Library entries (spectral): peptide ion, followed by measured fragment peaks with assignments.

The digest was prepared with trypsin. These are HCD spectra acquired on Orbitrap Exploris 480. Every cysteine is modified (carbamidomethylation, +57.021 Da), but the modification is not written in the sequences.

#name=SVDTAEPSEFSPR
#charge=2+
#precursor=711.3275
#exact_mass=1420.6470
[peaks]
(102.055, 3) imm(E)
(110.071, 3)
(120.081, 3) imm(F)
(129.102, 5)
(136.076, 3)
(159.113, 43) a2
(173.092, 4) int(TA)
(175.119, 7) y1
(187.108, 18) b2
(189.086, 3) int(DT-CO)
(199.071, 3) int(DT-H2O)
(201.087, 4) int(AE)
(217.082, 9) int(DT)
(218.150, 4)
(246.156, 3)
(270.108, 12) int(DTA-H2O)
(272.172, 4) y2
(276.101, 3)
(288.120, 3) int(DTA)
(302.135, 14) b3
(341.218, 2)
(346.145, 4)
(347.145, 4)
(359.203, 5) y3
(365.218, 4)
(385.172, 5) b4-H2O
(399.150, 3)
(403.183, 8) b4
(410.204, 3) y7 2+
(417.161, 4) int(DTAE)
(428.249, 3)
(438.199, 5)
(456.207, 8) b5-H2O
(474.223, 5) b5
(481.245, 4)
(486.183, 3)
(506.274, 6) y4
(542.257, 3)
(565.252, 4)
(570.288, 4)
(585.249, 5) b6-H2O
(603.263, 3) b6
(635.318, 2) y5
(641.327, 5)
(693.337, 2)
(694.318, 4)
(702.335, 3)
(702.827, 7)
(722.342, 4) y6
(808.380, 3)
(809.407, 2)
(819.399, 100) y7
(832.452, 3)
(930.434, 3) y8-H2O
(948.441, 29) y8
(994.469, 4)
(1019.480, 19) y9
(1060.550, 3)
(1120.527, 10) y10
(1125.483, 5)
(1217.540, 2) y11-H2O
(1218.550, 2) y11-H2O isotope
(1235.554, 20) y11
(1237.544, 4)
//
Match probability: 0.99

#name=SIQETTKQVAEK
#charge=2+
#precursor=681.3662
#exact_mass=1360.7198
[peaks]
(101.071, 37) imm(Q)
(129.102, 49) y1-H2O
(130.087, 17) y1-NH3
(147.113, 36) y1
(173.128, 100) a2
(175.120, 8)
(201.123, 42) b2
(204.135, 9)
(225.043, 7)
(225.099, 14)
(239.097, 8)
(258.110, 18) int(QE)
(258.144, 12) y2-H2O
(276.158, 19) y2
(289.132, 7)
(299.692, 6)
(329.183, 22) b3
(347.195, 18) y3
(388.205, 5)
(405.219, 6)
(446.261, 9) y4
(458.227, 12) b4
(503.263, 7)
(562.805, 6)
(563.301, 7)
(572.306, 24) y10-H2O 2+
(572.799, 38) y10-NH3 2+
(574.324, 11) y5
(581.308, 46) y10 2+
(581.818, 21)
(617.327, 12)
(618.797, 10)
(627.301, 28)
(640.306, 14)
(640.789, 7)
(642.317, 8) b6-H2O
(649.304, 27)
(649.820, 21)
(660.315, 8) b6
(662.314, 8)
(671.324, 11)
(672.347, 27)
(672.836, 10)
(702.429, 17)
(758.398, 7)
(781.366, 7)
(803.469, 17) y7
(849.371, 28)
(850.392, 10)
(904.509, 44) y8
(905.525, 15)
(916.479, 11) b8
(978.426, 8)
(1015.552, 23) b9
(1033.551, 54) y9
(1034.570, 26)
(1086.583, 13) b10
(1125.505, 16)
(1126.519, 16)
(1137.551, 15)
(1144.599, 20) y10-NH3
(1161.600, 45) y10
(1215.586, 7)
(1333.251, 7)
//
Match probability: 0.99

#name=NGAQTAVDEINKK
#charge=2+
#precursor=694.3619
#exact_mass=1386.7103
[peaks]
(101.071, 20) imm(Q)
(102.055, 6) imm(E)
(129.102, 21) y1-H2O
(144.077, 10) a2
(147.113, 18) y1
(172.071, 71) b2
(173.093, 6) int(TA)
(198.087, 6)
(199.072, 6)
(200.103, 8) int(AQ)
(201.087, 6)
(215.114, 16) a3
(217.081, 6)
(225.099, 7) b3-H2O
(226.082, 23) b3-NH3
(230.113, 7) int(QT)
(243.108, 95) b3
(243.144, 9) int(NK)
(257.124, 6) int(GAQ)
(260.135, 14)
(270.109, 6)
(275.207, 10) y2
(353.158, 6) b4-H2O
(354.138, 9) b4-NH3
(371.167, 23) b4
(389.249, 26) y3
(399.151, 6)
(437.177, 8)
(438.168, 6)
(454.202, 8) b5-H2O
(455.189, 11) b5-NH3
(472.213, 12) b5
(486.754, 10)
(499.265, 7)
(502.334, 11) y4
(508.214, 9)
(525.238, 10) b6-H2O
(526.229, 9) b6-NH3
(543.248, 9) b6
(564.306, 7) y10-H2O 2+
(564.801, 16) y10-NH3 2+
(573.307, 8) y10 2+
(608.830, 12) y11 2+
(631.385, 22)
(632.376, 7)
(637.342, 13) y12 2+
(642.328, 15)
(642.838, 7)
(676.845, 13)
(677.340, 18)
(678.327, 7)
(685.356, 14) precursor-H2O 2+
(685.849, 38) precursor-NH3 2+
(746.403, 48) y6
(821.366, 6)
(845.471, 57) y7
(916.508, 68) y8
(972.497, 37)
(999.522, 9)
(1000.533, 10) y9-NH3
(1017.555, 100) y9
(1127.600, 8) y10-H2O
(1128.591, 31) y10-NH3
(1145.614, 43) y10
//
Match probability: 0.99